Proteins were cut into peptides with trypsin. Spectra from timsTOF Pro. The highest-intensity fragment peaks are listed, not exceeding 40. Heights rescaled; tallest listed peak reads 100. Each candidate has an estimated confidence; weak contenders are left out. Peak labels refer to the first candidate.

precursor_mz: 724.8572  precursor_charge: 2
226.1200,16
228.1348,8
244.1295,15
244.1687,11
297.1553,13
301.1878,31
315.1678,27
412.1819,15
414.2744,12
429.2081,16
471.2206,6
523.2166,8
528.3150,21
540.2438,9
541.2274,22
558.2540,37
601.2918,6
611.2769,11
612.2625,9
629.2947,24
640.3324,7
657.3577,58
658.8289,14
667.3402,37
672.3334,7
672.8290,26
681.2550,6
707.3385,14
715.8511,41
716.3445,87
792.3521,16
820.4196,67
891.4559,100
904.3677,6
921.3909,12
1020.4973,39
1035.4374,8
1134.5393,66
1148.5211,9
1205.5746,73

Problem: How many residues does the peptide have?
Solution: A total of 13 residues.

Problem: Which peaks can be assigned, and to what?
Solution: 244.1687 y2; 301.1878 y3; 414.2744 y4; 528.3150 y5; 657.3577 y6; 820.4196 y7; 891.4559 y8; 1020.4973 y9; 1134.5393 y10; 1205.5746 y11; 667.3402 y12(2+); 244.1295 b2; 315.1678 b3; 429.2081 b4; 558.2540 b5; 629.2947 b6; 792.3521 b7; 921.3909 b8; 1035.4374 b9; 1148.5211 b10; 640.3324 y6-NH3; 658.8289 y12-NH3(2+); 226.1200 b2-H2O; 297.1553 b3-H2O; 412.1819 b4-NH3; 540.2438 b5-H2O; 541.2274 b5-NH3; 611.2769 b6-H2O; 612.2625 b6-NH3; 904.3677 b8-NH3; 601.2918 a6; 715.8511 precursor-H2O(2+); 716.3445 precursor-NH3(2+); 228.1348 NL internal

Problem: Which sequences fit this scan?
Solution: DKANEAYENLGPK, 0.99

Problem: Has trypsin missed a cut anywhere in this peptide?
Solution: The peptide has 1, after K2.

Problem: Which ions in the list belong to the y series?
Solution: y2, y3, y4, y5, y6, y7, y8, y9, y10, y11 and y12.

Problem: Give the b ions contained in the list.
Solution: b2, b3, b4, b5, b6, b7, b8, b9 and b10.